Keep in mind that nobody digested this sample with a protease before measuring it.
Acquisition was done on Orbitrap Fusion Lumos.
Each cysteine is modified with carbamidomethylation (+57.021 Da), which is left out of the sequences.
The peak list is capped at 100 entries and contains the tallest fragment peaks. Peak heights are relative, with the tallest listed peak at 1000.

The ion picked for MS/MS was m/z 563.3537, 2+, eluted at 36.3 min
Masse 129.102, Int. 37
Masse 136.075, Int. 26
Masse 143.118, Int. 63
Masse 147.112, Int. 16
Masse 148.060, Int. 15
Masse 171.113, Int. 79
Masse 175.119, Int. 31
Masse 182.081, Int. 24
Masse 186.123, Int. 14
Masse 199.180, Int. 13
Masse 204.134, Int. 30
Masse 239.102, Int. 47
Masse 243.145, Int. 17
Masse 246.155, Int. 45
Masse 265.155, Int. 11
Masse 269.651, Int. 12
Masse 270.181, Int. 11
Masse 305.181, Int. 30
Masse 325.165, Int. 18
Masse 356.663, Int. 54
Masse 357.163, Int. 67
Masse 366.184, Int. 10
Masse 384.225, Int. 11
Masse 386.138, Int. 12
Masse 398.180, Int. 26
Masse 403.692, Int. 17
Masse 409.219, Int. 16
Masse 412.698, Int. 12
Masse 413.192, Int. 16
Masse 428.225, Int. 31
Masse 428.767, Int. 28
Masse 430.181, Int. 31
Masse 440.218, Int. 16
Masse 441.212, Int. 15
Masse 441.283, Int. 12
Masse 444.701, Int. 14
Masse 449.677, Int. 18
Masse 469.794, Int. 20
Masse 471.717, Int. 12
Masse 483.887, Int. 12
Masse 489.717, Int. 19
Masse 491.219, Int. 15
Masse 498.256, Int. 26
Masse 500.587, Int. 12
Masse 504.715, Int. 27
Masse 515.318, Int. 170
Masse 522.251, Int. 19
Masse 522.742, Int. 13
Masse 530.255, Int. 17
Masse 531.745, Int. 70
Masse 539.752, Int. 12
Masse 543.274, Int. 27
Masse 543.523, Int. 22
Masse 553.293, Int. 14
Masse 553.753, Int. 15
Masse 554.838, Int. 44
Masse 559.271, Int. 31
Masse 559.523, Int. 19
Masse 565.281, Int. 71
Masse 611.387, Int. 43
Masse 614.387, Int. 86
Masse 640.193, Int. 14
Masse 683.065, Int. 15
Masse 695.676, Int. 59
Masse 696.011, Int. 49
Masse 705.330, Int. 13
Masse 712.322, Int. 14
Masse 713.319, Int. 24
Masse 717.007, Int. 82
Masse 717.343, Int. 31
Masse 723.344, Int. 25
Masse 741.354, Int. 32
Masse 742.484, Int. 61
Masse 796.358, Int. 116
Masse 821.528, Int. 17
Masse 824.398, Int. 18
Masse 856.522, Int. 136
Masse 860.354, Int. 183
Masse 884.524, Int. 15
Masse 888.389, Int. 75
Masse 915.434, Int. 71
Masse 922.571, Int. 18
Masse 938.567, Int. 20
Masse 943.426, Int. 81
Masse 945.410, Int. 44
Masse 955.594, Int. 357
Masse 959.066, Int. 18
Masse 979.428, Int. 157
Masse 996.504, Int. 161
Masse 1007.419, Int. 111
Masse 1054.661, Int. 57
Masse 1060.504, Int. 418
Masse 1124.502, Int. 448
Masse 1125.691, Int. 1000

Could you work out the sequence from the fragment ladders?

Precursor m/z = 563.3537, charge = 2+, neutral mass = 1124.693 Da.

Series: y; read from: C-terminus; start: water plus a proton (19.018):
y1 147.112: +128.094 = K
y2 204.134: +57.022 = G
y3 305.181: +101.047 = T
y5 515.318: +210.137 = maybe L/I + P; order not shown
y6 614.387: +99.069 = V
y7 742.484: +128.097 = K
y8 856.522: +114.038 = N
y9 955.594: +99.072 = V
y10 1054.661: +99.067 = V
Interval from the last y ion to the full peptide (MH+): 71.04 = A

From a start of one proton (1.007), the b ions read from the N-terminal end:
b2 171.113: +170.106 = maybe A + V, or G + L/I; order not shown
b3 270.181: +99.068 = V
b4 384.225: +114.044 = N
b6 611.387: +227.162 = maybe K + V; order not shown
b8 821.528: +210.141 = maybe L/I + P; order not shown
b9 922.571: +101.043 = T
Remainder from the last b ion to MH+ minus water: 185.12 = maybe G + K; order not shown

Result: AVVNKV[210.141]TGK, incomplete where a mass is shown.

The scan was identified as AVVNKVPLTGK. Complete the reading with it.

PL accounts for the 210.141 gap (calc. 210.137).
Whole peptide: calculated 1124.692 Da, measured 1124.693.

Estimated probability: 99%
Peaks accounted for: 129.102 y1-18 | 143.118 a2 | 147.112 y1 | 171.113 b2 | 186.123 y2-18 | 204.134 y2 | 270.181 b3 | 305.181 y3 | 384.225 b4 | 428.767 y8^2 | 441.283 internal VVNK | 515.318 y5 | 554.838 parent-17^2 | 611.387 b6 | 614.387 y6 | 742.484 y7 | 821.528 b8 | 856.522 y8 | 922.571 b9 | 938.567 y9-17 | 955.594 y9 | 1054.661 y10 | 1125.691 parent